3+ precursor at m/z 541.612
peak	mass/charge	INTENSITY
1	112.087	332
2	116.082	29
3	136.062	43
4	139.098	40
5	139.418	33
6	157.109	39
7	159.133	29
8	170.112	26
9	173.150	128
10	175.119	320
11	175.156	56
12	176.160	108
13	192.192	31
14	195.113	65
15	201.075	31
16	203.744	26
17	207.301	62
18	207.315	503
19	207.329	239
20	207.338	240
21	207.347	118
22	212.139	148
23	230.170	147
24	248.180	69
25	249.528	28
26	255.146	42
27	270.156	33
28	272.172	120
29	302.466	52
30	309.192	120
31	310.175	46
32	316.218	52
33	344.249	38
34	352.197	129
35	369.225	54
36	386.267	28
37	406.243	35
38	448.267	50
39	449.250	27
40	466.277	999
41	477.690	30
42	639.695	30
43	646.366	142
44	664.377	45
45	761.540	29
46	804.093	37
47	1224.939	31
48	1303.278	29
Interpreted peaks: 175.119 y1 +R, 272.172 y2 +P, 369.225 y3 +P, 466.277 y4 +P, 386.267 b1 +(tmt)-R, 157.109 y1-H2O, 255.146 y2-NH3, 352.197 y3-NH3, 448.267 y4-H2O, 449.250 y4-NH3, 646.366 y6-H3PO4, 112.087 Imm-R-NH3, 230.170 whole tag
Top hit: (tmt)-RRRT(ph)PT(ph)PPPR - 99%
Intensity explained: 48% | Bonds covered: 5 of 9 | Protein: Serine/arginine repetitive matrix protein 1 (SRRM1, Q8IYB3) | Observed mass: 1621.814 Da

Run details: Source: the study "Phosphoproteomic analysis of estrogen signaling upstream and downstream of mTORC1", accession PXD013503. The sample was sourced from Homo sapiens. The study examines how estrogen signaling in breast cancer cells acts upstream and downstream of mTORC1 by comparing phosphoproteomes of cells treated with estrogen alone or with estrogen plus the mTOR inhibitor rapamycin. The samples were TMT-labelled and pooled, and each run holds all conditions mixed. Recorded for this sample: strain: MCF-7; material: cells; mixed conditions: estrogen; estrogen plus rapamycin. Acquisition instrument: Q Exactive.